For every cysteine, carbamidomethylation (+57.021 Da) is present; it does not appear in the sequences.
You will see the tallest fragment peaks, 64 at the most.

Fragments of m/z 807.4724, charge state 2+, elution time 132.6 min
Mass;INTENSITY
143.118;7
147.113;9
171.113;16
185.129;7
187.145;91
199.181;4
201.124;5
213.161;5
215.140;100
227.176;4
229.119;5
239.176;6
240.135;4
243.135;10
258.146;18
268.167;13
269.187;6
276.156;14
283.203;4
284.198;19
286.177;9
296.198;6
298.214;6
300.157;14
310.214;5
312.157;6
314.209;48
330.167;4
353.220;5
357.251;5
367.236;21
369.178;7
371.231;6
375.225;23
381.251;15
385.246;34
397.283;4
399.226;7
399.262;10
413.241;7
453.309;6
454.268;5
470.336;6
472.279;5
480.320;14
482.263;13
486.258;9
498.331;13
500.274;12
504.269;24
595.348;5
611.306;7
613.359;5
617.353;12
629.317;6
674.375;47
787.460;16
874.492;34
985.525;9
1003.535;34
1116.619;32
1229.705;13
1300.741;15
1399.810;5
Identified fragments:
147.113,y1
276.156,y2
375.225,y3
504.269,y4
617.353,y5
674.375,y6
787.460,y7
874.492,y8
1003.535,y9
1116.619,y10
1229.705,y11
1300.741,y12
1399.810,y13
215.140,b2
314.209,b3
385.246,b4
498.331,b5
258.146,y2-H2O
486.258,y4-H2O
985.525,y9-H2O
296.198,b3-H2O
367.236,b4-H2O
480.320,b5-H2O
187.145,a2
357.251,a4
470.336,a5
143.118,internal VA-CO
171.113,internal VA
185.129,internal AL
199.181,internal LL-CO
201.124,internal SL
213.161,internal LV
227.176,internal LL
229.119,internal EV
243.135,internal LE
284.198,internal LVA
298.214,internal ALL
300.157,internal GLE
312.157,internal LES-H2O
330.167,internal LES
371.231,internal SLGL
397.283,internal LVAL
399.226,internal GLEV
413.241,internal LGLE
Top hit: TLVALLESLGLEVEK, high, 99%
Mods: none
Formula: C73H128N16O24
Mass error: +0.9 ppm
Share of listed intensity explained: 84%
Bonds covered: 13 of 14
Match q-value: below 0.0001
Protein match: UDP-N-acetylglucosamine 1-carboxyvinyltransferase (murA, Q8RIQ1)
Protein positions: 53-67

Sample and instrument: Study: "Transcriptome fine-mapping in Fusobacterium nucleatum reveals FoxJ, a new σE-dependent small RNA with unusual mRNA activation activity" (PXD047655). This one is from Fusobacterium nucleatum subsp. nucleatum ATCC 23726. The digest was prepared with trypsin. Fragmentation was carried out by HCD, with Orbitrap Fusion as the instrument.